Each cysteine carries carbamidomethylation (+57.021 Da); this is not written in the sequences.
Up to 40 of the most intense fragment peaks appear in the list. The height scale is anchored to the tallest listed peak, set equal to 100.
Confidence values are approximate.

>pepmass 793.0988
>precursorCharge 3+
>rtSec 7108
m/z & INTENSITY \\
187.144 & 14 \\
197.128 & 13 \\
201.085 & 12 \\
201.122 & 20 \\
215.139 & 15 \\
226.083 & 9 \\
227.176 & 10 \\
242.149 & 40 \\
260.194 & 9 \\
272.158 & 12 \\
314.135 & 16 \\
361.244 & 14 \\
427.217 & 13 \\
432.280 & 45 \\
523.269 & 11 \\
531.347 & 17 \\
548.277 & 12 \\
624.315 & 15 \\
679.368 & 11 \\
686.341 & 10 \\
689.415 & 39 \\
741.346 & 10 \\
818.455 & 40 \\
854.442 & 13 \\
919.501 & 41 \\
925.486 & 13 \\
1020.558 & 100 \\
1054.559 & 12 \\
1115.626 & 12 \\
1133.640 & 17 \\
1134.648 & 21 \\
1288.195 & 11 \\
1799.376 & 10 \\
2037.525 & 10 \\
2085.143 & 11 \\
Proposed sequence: SALQNATSVASTLLTTESAVATIK
Confidence: probable, 90%
Elemental formula: C101H177N27O38
Mass error: -0.1 ppm
Matched intensity: 71%
Backbone bonds with an ion: 11 of 23
Observed mass: 2376.275 Da
Residues the ladder does not order: S1-L3, Q4-T7, S8-L13, S18-A19, I23-K24
Annotation: 260.194: y2, 361.244: y3, 432.280: y4, 531.347: y5, 689.415: y7, 818.455: y8, 919.501: y9, 1020.558: y10, 1133.640: y11, 272.158: b3, 686.341: b7, 1115.626: y11-18, 854.442: b9-18, 187.144: internal TL-28, 197.128: internal TL-18, 215.139: internal TL, 227.176: internal LL, 242.149: internal LQ, 1134.648: y11 iso1

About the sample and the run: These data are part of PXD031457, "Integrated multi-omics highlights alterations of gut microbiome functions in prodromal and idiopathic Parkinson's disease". Conditions of this sample: organism: human gut metagenome; material: feces. Protease for the digest: trypsin. Data were collected on Q Exactive HF.